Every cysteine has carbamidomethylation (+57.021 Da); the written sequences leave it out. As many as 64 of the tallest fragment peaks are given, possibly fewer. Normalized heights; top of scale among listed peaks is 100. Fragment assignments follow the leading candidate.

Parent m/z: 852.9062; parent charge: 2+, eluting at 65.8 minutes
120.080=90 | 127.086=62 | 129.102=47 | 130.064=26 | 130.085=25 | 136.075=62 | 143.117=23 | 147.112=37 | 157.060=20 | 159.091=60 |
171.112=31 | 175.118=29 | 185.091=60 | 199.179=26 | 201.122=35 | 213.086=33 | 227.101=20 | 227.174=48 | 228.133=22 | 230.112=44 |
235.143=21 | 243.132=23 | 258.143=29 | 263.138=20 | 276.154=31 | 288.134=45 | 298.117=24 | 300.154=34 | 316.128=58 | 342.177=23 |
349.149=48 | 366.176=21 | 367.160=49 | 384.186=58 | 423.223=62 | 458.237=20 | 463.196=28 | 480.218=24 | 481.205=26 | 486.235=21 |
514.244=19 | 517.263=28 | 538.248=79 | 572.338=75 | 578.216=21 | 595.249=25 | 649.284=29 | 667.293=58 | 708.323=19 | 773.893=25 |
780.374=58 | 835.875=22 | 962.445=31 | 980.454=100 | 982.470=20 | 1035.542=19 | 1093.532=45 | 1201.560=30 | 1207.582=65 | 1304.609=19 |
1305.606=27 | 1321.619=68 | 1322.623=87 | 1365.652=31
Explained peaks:
y1 147.11
y2 276.15
y3 423.22
y4 538.25
y5 667.29
y6 780.37
y8 980.45
y9 1093.53
y10 1207.58
y11 1321.62
b2 213.09
b3 384.19
y1-H2O 129.10
y1-NH3 130.09
y2-H2O 258.14
y5-H2O 649.28
y8-H2O 962.45
b3-H2O 366.18
b3-NH3 367.16
b4-H2O 480.22
b4-NH3 481.21
b5-NH3 595.25
b6-NH3 708.32
a2 185.09
NL internal 228.13
LE internal 243.13
NNL internal 342.18
imm. F 120.08
y11 isotope 1322.62
Putative peptide: DPK[Carbamyl]NNLEALEDFEK - 0.75 or [Carbamyl]-DPKNNLEALEDFEK - 0.15
Source protein: Lipocalin-1 (LCN1, P31025)
Position in protein: 137-150
Taxon: Homo sapiens
Measured neutral mass: 1703.798 Da

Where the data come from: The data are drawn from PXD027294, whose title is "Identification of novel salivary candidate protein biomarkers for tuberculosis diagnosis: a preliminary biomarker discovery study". The specimen is from Homo sapiens. Conditions of this sample: material: saliva. Enzyme used for proteolysis: trypsin. Fragmentation was carried out by HCD, with Q Exactive as the instrument.